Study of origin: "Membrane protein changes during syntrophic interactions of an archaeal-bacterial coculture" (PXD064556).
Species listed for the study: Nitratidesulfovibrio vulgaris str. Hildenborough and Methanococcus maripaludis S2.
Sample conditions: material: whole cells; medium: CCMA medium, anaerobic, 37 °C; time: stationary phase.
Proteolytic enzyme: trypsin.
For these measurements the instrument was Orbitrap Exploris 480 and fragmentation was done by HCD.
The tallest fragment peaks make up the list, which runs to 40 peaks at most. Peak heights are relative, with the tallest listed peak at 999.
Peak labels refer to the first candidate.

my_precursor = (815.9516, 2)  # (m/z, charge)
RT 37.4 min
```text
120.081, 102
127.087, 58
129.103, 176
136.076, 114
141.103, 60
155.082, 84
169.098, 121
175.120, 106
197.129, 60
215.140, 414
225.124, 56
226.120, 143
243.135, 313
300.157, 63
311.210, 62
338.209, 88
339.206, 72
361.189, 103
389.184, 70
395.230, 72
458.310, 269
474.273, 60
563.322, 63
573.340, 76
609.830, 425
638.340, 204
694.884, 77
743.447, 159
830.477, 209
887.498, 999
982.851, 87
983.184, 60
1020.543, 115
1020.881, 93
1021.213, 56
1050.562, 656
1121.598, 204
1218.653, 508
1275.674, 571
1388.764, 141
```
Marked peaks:
- y1 +R, 175.120
- y4 +GIL, 458.310
- y5 +D, 573.340
- y7 +GL, 743.447
- y8 +S, 830.477
- y9 +G, 887.498
- y10 +Y, 1050.562
- y11 +A, 1121.598
- y12 +P, 1218.653
- y12²⁺, 609.830
- y13 +G, 1275.674
- y13²⁺, 638.340
- y14 +L, 1388.764
- y14²⁺, 694.884
- b2 +EI, 243.135
- b2-H2O, 225.124
- b3-H2O, 338.209
- b4-H2O, 395.230
- b6-H2O, 563.322
- a2, 215.140
- int(GP-CO), 127.087
- int(PA-CO), 141.103
- int(GP), 155.082
- int(PA), 169.098
- int(GPA), 226.120
- int(LGPA), 339.206
- int(GPAY), 389.184
- imm. Y, 136.076
Putative peptide: EILGPAYGSGLDGILR (99%)
Modifications: none
Chemical formula: C73H119N19O23
Monoisotopic mass: 1629.8726 Da
Mass error: +9.8 ppm
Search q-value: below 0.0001
Precursor neutral mass: 1629.889 Da
Stretches of unproven order: E1-I2, G10-L11, G13-L15